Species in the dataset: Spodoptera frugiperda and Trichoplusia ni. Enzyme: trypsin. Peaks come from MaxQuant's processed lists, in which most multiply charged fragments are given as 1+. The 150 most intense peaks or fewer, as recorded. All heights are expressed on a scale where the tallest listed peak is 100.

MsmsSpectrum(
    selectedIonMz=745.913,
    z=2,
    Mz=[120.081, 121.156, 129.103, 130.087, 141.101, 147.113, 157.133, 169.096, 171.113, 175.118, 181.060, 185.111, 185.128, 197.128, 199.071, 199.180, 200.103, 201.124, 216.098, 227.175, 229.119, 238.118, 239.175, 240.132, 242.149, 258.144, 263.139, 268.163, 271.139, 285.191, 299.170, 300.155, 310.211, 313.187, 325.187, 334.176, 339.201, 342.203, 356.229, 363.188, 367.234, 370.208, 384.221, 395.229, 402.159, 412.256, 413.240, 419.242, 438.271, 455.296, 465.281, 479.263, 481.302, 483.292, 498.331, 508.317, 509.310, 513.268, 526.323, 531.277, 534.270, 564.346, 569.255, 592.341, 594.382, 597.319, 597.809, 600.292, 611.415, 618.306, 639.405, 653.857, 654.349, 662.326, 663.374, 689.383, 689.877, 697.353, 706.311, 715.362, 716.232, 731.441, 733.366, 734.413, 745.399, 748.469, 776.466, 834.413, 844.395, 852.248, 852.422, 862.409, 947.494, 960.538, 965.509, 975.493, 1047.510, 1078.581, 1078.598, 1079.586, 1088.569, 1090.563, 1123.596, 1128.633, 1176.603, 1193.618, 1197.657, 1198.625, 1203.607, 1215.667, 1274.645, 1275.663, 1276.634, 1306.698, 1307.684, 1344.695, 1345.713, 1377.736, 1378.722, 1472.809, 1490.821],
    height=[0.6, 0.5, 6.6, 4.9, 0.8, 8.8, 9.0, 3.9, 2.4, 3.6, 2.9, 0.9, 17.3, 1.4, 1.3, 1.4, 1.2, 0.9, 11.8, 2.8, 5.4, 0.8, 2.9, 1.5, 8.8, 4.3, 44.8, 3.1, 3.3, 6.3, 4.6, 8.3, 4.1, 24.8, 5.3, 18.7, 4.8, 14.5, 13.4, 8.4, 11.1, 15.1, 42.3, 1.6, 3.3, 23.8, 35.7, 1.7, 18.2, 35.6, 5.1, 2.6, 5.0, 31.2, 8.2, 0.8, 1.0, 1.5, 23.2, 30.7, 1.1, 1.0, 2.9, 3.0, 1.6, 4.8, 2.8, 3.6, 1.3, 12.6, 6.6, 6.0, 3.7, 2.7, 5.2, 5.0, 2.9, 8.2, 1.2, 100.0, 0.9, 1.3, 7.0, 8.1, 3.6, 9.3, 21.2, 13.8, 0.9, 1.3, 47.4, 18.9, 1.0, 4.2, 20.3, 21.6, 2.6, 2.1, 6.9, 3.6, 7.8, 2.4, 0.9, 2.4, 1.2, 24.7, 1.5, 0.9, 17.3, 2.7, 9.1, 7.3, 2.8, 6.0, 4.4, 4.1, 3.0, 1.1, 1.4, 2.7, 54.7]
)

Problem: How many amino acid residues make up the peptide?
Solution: Its length is 14 residues.

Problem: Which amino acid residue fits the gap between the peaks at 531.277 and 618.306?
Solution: The gap equals 87.029 and corresponds to serine (S), which has a residue mass of 87.032.

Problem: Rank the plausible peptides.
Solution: LAIDLLHPSPASEK 0.99

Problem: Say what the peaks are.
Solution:
129.10  y1-H2O
130.09  y1-NH3
141.10  int. PA-CO
147.11  y1
157.13  a2
169.10  int. PA
185.13  b2
199.18  int. LL-CO
201.12  int. ID-CO
227.18  int. LL
229.12  int. ID
258.14  y2-H2O
300.16  int. AID
342.20  int. IDL
363.19  y3
395.23  b4-H2O
413.24  b4
479.26  int. DLLH
498.33  a5
508.32  b5-H2O
513.27  y5-H2O
526.32  b5
531.28  y5
569.26  int. PSPASE
597.32  y11²⁺
600.29  y6-H2O
611.42  a6
618.31  y6
639.41  b6
653.86  y12²⁺
689.38  y13²⁺
697.35  y7-H2O
715.36  y7
748.47  a7
776.47  b7
834.41  y8-H2O
852.42  y8
947.49  y9-H2O
960.54  b9
965.51  y9
1078.58  y10
1128.63  b11
1176.60  y11-NH3
1193.62  y11
1197.66  b12-H2O
1215.67  b12
1306.70  y12
1344.70  b13
1377.74  y13
1490.82  parent